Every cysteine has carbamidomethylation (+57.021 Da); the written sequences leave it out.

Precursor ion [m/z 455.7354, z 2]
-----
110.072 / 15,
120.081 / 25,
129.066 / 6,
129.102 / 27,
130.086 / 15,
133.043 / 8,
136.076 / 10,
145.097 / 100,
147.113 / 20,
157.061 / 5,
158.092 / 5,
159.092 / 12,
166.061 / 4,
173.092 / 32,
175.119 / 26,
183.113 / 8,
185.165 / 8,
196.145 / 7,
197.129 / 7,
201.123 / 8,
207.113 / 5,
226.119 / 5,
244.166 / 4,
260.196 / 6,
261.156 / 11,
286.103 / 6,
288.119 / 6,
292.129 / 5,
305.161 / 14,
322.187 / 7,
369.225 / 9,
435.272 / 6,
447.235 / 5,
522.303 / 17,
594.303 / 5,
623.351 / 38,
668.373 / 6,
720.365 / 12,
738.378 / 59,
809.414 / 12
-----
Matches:
* TADTSIFR, very strong, 99%
Chemical formula: C39H63N11O14
Mass error: +0.7 ppm
Explained intensity: 64%
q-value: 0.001
Observed mass: 909.456 Da
Residues the ladder does not order: none
Fragment assignments:
imm. F	120.081
a2	145.097
y1-NH3	158.092
b2	173.092
y1	175.119
internal SI-H2O	183.113
internal SI	201.123
b3	288.119
y2-NH3	305.161
y2	322.187
y3	435.272
y4	522.303
y5	623.351
y6-H2O	720.365
y6	738.378
y7	809.414

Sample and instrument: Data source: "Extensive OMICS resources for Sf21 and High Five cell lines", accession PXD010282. Species listed for the study: Spodoptera frugiperda and Trichoplusia ni. Conditions of this sample: strain: Sf21; material: cells; extract: tryptic peptides, high pH reversed-phase prefractionated; method: MaxQuant Andromeda peak list, HCD FTMS. Digestion: trypsin. Peaks come from MaxQuant's processed lists, in which most multiply charged fragments are given as 1+.